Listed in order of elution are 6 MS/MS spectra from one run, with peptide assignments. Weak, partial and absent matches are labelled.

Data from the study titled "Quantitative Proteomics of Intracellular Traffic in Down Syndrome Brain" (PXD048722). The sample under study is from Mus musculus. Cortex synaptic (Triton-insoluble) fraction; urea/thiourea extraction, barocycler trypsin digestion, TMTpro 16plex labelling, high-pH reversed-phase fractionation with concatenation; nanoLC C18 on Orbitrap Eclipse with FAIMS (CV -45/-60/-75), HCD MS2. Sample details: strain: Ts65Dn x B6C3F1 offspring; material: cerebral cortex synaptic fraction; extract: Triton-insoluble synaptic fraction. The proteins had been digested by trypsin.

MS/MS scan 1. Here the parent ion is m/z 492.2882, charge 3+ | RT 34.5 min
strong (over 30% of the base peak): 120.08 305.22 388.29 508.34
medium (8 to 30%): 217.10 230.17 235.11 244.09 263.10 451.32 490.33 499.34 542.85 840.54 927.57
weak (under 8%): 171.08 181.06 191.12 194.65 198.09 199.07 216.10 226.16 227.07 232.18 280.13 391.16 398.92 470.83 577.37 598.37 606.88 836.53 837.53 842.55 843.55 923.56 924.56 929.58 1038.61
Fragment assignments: {"120.08": "imm. F", "198.09": "internal-QS-H2O", "216.10": "internal-QS", "226.16": "y1++", "235.11": "a2", "244.09": "internal-DQ", "263.10": "b2", "305.22": "whole tag", "391.16": "b3", "451.32": "y1", "470.83": "y3++", "490.33": "y2-H2O", "499.34": "y4++", "508.34": "y2", "542.85": "y5++", "577.37": "internal-SGK(tmtpro)", "598.37": "y6-NH3++", "606.88": "y6++"}
Leading candidate: FDQSGK(tmtpro)GK(tmtpro), 99%
Modifications: a TMTpro tag on K6 and a TMTpro tag on K8
Protein match: Tubulin polymerization-promoting protein (Tppp, Q7TQD2)
Precursor neutral mass: 1473.843 Da

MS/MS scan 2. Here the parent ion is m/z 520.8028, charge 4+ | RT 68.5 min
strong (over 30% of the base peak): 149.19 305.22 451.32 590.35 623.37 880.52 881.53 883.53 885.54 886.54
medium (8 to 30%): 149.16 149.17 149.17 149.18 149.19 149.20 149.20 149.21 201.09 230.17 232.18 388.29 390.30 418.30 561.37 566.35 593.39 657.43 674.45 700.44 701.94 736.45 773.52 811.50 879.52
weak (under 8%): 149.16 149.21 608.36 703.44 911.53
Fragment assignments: {"305.22": "whole tag", "451.32": "y1", "561.37": "b2", "593.39": "y3", "657.43": "b3-NH3", "674.45": "b3", "773.52": "b4"}
Leading candidate: QK(tmtpro)IVQAEGEAEAAK(tmtpro), 80%
Precursor neutral mass: 2079.182 Da

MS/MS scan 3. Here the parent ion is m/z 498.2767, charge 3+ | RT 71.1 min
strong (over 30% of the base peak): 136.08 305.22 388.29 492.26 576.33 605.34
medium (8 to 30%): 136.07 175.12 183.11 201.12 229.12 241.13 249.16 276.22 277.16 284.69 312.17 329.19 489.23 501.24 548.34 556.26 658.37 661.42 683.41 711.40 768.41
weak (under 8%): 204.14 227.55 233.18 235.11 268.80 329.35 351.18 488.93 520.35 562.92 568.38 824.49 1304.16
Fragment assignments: {"136.08": "imm. Y", "175.12": "y1", "201.12": "a2", "229.12": "b2", "305.22": "whole tag", "329.19": "y3-CH4SO", "492.26": "y4-CH4SO", "556.26": "y4", "605.34": "y5-CH4SO", "661.42": "b3", "711.40": "internal-DK(tmtpro)Y", "768.41": "y6-CH4SO", "824.49": "b4"}
Leading candidate: IDK(tmtpro)YLYAM(ox)R, 60%
Precursor neutral mass: 1491.808 Da

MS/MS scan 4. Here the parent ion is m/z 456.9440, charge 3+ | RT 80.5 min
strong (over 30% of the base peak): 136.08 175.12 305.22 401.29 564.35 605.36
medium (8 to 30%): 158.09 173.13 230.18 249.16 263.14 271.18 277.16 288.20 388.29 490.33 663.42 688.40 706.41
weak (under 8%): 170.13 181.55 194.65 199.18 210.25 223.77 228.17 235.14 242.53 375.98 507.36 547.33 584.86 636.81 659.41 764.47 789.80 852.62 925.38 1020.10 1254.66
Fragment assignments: {"136.08": "imm. Y", "158.09": "y1-NH3", "175.12": "y1", "235.14": "internal-VY-CO", "249.16": "internal-YI-CO", "263.14": "internal-VY", "271.18": "y2-NH3", "277.16": "internal-YI", "288.20": "y2", "305.22": "whole tag", "401.29": "y3", "490.33": "b2", "547.33": "y4-NH3", "564.35": "y4", "605.36": "b3", "663.42": "y5", "688.40": "b4-H2O", "706.41": "b4", "764.47": "y6"}
Leading candidate: K(tmtpro)GDTVYILR, 98%
Modifications: a TMTpro tag on K1
Protein match: Sorbin and SH3 domain-containing protein 2 (Sorbs2, Q3UTJ2)
Precursor neutral mass: 1367.810 Da

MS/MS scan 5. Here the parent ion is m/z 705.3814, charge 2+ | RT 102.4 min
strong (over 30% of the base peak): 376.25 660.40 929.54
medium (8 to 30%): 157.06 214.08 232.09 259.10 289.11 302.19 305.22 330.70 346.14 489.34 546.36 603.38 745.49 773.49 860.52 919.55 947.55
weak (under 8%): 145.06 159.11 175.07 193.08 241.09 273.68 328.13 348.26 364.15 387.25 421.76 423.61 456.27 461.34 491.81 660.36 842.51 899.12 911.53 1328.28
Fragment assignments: {"145.06": "internal-GS", "175.07": "y2-H2O", "193.08": "y2", "232.09": "y3-H2O", "259.10": "internal-GGGS", "289.11": "y4-H2O", "305.22": "whole tag", "346.14": "y5-H2O", "348.26": "a1", "364.15": "y5", "376.25": "b1", "461.34": "a2", "489.34": "b2", "546.36": "b3", "603.38": "b4", "660.40": "b5", "745.49": "a6", "773.49": "b6", "842.51": "b7-H2O", "860.52": "b7", "919.55": "a8", "929.54": "b8-H2O", "947.55": "b8"}
Leading candidate: (tmtpro)-AIGGGLSSVGGGSS, 99%
Modifications: a TMTpro tag on the N-terminus
Protein match: Keratin, type II cytoskeletal 6A (KRT6A, P02538)
Precursor neutral mass: 1408.748 Da
Termini: one end was not made by the enzyme

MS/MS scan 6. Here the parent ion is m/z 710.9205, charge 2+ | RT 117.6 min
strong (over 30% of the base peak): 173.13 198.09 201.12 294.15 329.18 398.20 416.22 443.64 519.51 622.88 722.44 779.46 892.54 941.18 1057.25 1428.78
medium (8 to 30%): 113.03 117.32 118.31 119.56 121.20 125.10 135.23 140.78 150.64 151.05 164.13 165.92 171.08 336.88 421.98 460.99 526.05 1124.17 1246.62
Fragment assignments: {"173.13": "a2", "201.12": "b2", "329.18": "b3", "398.20": "b4-H2O", "416.22": "b4", "722.44": "y4", "779.46": "y5", "892.54": "y6"}
Leading candidate: SLQSLLGPSSK(tmtpro), 99%
Modifications: a TMTpro tag on K11
Protein match: Coronin-7 (Coro7, Q9D2V7)
Precursor neutral mass: 1419.826 Da